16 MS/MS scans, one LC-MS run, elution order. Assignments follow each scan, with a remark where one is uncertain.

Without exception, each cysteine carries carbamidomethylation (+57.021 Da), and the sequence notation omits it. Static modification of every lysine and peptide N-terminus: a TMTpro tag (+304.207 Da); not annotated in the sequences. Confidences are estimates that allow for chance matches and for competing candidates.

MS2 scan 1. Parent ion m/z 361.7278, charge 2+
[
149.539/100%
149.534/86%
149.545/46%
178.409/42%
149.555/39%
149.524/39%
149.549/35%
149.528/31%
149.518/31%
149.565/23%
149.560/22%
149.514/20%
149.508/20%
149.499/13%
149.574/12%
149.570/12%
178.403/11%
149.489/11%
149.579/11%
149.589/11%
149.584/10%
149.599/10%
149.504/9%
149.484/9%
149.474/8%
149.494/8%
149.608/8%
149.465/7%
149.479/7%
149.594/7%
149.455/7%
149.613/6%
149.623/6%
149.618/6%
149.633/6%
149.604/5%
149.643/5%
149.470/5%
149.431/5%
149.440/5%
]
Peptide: unknown
Observed mass: 721.441 Da

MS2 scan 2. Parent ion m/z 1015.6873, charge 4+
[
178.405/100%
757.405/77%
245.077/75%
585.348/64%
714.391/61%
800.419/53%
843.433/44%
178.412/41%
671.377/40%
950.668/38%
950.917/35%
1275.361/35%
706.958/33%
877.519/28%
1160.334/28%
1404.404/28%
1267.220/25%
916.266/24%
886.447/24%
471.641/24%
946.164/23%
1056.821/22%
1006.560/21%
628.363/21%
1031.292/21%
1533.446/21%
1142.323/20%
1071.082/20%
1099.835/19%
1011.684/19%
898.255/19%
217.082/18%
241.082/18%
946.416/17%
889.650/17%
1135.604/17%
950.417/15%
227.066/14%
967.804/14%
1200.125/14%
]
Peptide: not identified
Observed mass: 4058.720 Da

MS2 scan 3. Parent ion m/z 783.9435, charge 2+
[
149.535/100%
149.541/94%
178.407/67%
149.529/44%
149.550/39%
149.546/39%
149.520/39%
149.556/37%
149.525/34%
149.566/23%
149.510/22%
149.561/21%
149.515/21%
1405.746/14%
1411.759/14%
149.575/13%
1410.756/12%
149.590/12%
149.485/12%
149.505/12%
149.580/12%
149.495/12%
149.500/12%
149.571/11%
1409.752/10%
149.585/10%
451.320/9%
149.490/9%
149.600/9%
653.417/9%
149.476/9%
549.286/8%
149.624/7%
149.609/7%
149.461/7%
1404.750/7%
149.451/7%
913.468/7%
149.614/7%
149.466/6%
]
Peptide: unidentified
Observed mass: 1565.872 Da

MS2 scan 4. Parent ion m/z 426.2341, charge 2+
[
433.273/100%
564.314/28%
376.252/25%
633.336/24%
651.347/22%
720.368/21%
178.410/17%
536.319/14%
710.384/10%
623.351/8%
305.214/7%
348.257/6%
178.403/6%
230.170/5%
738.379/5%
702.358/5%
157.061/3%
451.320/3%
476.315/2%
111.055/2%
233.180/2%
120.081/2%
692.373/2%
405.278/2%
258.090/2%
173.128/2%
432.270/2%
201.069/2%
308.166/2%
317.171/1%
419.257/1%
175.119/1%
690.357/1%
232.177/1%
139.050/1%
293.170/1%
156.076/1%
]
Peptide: unassigned
Observed mass: 850.454 Da

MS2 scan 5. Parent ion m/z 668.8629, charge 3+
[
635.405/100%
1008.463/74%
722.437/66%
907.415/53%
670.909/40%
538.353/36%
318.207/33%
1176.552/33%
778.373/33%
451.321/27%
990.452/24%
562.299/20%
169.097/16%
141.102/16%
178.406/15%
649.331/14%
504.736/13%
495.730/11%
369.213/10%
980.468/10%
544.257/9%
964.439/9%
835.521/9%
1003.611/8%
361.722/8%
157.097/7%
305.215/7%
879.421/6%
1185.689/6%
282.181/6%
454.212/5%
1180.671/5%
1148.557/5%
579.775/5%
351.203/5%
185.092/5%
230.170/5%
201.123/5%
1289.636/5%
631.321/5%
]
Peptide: unidentified
Observed mass: 2003.567 Da

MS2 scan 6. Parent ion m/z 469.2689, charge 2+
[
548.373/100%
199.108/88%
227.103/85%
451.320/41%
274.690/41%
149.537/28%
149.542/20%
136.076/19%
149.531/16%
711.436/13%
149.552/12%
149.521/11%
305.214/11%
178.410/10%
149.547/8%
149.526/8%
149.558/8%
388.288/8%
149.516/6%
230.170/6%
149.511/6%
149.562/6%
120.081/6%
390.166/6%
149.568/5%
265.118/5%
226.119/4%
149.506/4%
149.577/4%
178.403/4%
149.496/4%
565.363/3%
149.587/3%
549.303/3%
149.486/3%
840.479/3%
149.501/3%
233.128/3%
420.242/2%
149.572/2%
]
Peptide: none found
Observed mass: 936.523 Da

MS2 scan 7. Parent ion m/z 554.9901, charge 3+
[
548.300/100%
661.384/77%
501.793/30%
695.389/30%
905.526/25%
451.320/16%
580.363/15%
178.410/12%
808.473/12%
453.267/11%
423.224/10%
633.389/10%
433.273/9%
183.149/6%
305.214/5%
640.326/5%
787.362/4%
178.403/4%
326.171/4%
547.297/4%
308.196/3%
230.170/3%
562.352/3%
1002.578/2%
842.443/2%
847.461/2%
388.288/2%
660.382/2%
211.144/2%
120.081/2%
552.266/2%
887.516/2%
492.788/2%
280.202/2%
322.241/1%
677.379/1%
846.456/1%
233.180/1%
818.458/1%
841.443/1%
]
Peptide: QDLPPLDEK
Posterior probability: 0.90
Alternatives: none
Share of listed intensity explained: 88% | Observed mass: 1661.948 Da | Residues whose order the peaks leave open: none
Marked peaks:
* 183.149 = int LP-CO
* 211.144 = int LP
* 305.214 = cleaved tag
* 308.196 = int LPP
* 326.171 = int DLP
* 423.224 = int DLPP
* 433.273 = b1
* 451.320 = y1
* 453.267 = y5^2+
* 492.788 = y6-H2O^2+
* 501.793 = y6^2+
* 548.300 = b2
* 552.266 = int PPLDE
* 562.352 = y2-H2O
* 580.363 = y2
* 633.389 = a3
* 661.384 = b3
* 677.379 = y3-H2O
* 695.389 = y3
* 808.473 = y4
* 887.516 = y5-H2O
* 905.526 = y5
* 1002.578 = y6

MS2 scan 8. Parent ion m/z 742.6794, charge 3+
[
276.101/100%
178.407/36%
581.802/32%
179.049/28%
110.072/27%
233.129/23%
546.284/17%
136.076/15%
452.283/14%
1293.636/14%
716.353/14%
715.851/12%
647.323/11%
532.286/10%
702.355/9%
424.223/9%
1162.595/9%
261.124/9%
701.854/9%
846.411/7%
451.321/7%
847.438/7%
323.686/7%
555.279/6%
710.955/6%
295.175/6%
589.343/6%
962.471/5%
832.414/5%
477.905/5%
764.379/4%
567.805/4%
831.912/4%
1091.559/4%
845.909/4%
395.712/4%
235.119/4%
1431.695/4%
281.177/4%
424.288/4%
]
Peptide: not identified
Observed mass: 2225.016 Da

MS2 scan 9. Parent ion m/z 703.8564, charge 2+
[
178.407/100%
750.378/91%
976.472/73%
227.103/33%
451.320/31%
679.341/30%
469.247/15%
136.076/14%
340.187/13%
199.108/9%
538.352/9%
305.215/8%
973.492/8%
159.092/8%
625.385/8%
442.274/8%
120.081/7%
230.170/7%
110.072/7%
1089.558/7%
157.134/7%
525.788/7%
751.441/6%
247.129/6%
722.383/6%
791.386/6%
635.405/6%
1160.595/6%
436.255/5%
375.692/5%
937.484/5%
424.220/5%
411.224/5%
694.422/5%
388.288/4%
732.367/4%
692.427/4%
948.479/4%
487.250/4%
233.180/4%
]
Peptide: no peptide assigned
Observed mass: 1405.698 Da

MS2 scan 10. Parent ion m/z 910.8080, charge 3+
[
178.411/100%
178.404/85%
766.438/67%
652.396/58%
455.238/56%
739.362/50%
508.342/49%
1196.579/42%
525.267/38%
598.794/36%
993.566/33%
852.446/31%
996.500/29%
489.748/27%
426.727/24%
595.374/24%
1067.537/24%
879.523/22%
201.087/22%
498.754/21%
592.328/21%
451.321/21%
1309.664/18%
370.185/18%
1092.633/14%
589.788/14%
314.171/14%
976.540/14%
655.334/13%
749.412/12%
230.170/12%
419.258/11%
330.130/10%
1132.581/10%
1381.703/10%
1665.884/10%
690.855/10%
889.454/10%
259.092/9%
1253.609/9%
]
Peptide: unknown
Observed mass: 2729.402 Da

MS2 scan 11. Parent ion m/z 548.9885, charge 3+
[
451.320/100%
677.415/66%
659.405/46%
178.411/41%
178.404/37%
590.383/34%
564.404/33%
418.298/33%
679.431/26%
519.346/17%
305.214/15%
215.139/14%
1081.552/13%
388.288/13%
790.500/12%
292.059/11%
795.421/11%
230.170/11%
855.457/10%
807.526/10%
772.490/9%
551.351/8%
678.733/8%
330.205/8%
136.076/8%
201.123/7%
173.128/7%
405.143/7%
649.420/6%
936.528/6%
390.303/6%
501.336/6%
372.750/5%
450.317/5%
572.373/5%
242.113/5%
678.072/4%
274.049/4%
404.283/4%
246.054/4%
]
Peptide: no confident match
Observed mass: 1643.944 Da

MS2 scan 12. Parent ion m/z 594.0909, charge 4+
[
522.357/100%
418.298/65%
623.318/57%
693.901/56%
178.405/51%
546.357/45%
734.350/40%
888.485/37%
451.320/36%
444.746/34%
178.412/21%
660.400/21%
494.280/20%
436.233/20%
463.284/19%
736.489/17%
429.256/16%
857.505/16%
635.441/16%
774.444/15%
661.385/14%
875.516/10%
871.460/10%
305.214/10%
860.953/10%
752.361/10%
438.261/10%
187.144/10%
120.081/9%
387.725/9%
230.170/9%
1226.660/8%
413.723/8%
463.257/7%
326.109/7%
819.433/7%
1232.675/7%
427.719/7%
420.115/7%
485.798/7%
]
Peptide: no reliable match
Observed mass: 2372.334 Da

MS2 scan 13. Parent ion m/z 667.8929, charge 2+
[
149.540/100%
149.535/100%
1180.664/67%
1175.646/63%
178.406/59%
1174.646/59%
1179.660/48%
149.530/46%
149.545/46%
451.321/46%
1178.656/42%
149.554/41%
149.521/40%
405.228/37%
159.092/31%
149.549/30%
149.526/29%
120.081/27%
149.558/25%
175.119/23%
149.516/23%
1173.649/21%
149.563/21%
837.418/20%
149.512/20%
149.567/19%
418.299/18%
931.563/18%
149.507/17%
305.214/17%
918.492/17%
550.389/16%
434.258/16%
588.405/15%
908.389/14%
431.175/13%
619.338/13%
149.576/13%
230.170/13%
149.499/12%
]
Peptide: IGLINDMVR
Posterior probability: 0.40
Alternatives: none
Observed mass: 1333.771 Da
Marked peaks:
* 175.119 = y1
* 305.214 = cleaved tag
* 405.228 = y3
* 418.299 = b1
* 588.405 = b3

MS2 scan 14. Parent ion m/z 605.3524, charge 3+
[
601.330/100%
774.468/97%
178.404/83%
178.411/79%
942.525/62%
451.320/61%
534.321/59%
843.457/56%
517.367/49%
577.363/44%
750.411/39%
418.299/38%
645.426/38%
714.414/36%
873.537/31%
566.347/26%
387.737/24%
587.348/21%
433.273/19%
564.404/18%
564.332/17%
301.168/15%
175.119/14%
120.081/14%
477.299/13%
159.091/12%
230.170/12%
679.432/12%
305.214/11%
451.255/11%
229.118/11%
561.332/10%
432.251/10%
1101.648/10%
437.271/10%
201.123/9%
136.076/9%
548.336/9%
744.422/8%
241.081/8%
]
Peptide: no reliable match
Observed mass: 1813.035 Da

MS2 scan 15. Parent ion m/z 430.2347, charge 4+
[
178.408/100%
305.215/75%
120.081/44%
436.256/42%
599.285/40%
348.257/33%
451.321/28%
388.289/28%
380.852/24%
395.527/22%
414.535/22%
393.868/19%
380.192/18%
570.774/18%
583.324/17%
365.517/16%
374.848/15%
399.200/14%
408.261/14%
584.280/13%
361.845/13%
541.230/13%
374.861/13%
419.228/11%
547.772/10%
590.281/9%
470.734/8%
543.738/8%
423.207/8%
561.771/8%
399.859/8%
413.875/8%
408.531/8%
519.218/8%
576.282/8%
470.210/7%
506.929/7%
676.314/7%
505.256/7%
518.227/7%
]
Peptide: none found
Observed mass: 1716.910 Da

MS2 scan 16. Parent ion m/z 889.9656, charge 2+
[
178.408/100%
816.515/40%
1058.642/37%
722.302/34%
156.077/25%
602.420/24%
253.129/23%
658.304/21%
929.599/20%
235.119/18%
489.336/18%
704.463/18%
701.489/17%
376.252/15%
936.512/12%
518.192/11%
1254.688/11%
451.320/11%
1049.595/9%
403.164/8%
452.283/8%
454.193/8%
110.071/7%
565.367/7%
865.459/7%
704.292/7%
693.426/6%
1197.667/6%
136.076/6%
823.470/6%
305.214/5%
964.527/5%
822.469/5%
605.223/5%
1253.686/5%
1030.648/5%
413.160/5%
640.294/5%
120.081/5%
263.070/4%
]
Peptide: unknown
Observed mass: 1777.917 Da

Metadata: This sample is of Homo sapiens origin. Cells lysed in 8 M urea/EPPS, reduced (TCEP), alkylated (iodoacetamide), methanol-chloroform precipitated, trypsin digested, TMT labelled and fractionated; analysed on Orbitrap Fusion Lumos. The protein sample was treated with trypsin for digestion. MS instrument: Orbitrap Fusion Lumos | fragmentation: HCD.